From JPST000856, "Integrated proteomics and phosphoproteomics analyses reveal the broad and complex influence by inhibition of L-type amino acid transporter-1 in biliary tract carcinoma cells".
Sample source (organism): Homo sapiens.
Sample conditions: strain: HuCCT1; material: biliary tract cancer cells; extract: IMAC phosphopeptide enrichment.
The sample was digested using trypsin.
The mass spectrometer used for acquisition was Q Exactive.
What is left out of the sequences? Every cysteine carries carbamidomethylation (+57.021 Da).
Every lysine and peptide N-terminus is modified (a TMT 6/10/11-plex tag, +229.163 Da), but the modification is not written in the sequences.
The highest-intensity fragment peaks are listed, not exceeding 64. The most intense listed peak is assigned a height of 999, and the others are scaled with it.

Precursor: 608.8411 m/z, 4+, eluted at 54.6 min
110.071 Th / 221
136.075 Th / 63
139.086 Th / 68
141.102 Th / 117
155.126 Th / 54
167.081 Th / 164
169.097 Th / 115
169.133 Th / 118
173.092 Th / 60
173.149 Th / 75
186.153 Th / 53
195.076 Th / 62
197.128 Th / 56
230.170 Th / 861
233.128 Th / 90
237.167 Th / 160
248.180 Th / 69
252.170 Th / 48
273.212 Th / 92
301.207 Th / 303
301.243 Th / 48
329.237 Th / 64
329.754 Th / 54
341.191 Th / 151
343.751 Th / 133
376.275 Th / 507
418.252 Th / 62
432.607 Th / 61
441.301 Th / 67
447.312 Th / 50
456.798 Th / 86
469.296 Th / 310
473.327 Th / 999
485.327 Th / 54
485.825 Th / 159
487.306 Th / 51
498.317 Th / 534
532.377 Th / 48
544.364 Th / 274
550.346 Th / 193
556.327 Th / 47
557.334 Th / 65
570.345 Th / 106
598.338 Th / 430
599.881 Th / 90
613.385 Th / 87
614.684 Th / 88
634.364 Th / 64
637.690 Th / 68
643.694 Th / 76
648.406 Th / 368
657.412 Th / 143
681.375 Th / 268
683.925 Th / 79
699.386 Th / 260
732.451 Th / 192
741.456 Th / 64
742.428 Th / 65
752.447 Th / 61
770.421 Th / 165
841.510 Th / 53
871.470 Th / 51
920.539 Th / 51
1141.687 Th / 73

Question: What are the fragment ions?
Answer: 376.275 y1+, 447.312 y2+, 544.364 y3+, 301.207 b1+, 469.296 b3+, 598.338 b4+, 699.386 b5+, 770.421 b6+, 871.470 b7+, 613.385 y4-H3PO4+, 485.825 y5-H3PO4++, 550.346 y6-H3PO4++, 599.881 y7-H3PO4++, 648.406 y8-H3PO4++, 683.925 y9-H3PO4++, 732.451 y10-H3PO4++, 681.375 b5-H2O+, 273.212 a1+, 441.301 a3+, 570.345 a4+, 742.428 a6+, 141.102 internal PA-CO, 169.097 internal PA, 169.133 internal PV-CO, 173.092 internal TA, 197.128 internal PV, 487.306 internal EK, 230.170 tag ion

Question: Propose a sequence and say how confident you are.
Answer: APAETATPAPVEKS(ph)PAK
Probability: 0.99

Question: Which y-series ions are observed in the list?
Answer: y1, y2 and y3.

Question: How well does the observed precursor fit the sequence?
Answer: The calculated m/z equals 608.8406; accordingly, the error equals +0.8 ppm.